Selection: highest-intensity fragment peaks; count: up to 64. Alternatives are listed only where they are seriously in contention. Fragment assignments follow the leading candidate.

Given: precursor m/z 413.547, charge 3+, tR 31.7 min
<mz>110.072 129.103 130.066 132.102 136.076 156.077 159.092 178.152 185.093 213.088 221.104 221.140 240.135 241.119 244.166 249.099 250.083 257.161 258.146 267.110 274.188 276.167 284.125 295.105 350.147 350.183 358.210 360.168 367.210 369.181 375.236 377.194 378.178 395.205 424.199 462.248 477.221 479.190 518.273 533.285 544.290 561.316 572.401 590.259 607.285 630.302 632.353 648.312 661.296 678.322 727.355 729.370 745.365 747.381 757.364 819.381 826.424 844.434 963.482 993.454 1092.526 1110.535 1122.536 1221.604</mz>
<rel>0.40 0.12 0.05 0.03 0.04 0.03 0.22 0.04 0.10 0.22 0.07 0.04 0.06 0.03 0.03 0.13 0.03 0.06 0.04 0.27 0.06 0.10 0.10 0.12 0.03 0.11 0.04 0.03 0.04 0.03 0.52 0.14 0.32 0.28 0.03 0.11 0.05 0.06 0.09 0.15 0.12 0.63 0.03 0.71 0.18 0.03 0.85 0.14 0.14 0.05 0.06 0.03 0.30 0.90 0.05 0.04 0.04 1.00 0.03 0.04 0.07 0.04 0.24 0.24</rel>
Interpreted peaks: 844.434 (y7), 747.381 (y6), 632.353 (y5), 590.259 (b5-NH3), 561.316 (y4), 375.236 (y3), 110.072 (H immonium), 378.178 (b3-NH3), 395.205 (b3), 267.110 (internal EH), 159.092 (W immonium), 213.088 (internal PD), 607.285 (b5), 377.194 (b3-H2O), 661.296 (b6-NH3), 249.099 (internal EH-H2O), 544.290 (y4-NH3), 284.125 (internal PDA), 185.093 (internal PD-CO), 1092.526 (y9-H2O), 479.190 (internal EHPD), 274.188 (y2), 240.135 (b2-H2O), 257.161 (y2-NH3), 727.355 (internal PDAWTR), 678.322 (b6), 826.424 (y7-H2O), 258.146 (b2), 358.210 (y3-NH3), 1110.535 (y9), 367.210 (a3), 241.119 (b2-NH3), 729.370 (y6-H2O), 350.147 (internal HPD), 963.482 (y8-H2O)
Suggested sequence: KEHPDAWTRV - 99%
Modified residues: none
Formula: C55H83N17O16
Monoisotopic mass: 1237.6204 Da
Share of listed intensity explained: 77%

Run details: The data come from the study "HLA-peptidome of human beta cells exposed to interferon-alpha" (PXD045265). The biological source of the sample is Homo sapiens. Conditions of this sample: strain: ECN90 beta-cell line; material: pancreatic beta cells; treatment: interferon-alpha; fraction: odd HPLC fractions pool. A protease was not used on the sample before the peptides were measured. The mass spectrometer used for acquisition was Q Exactive HF.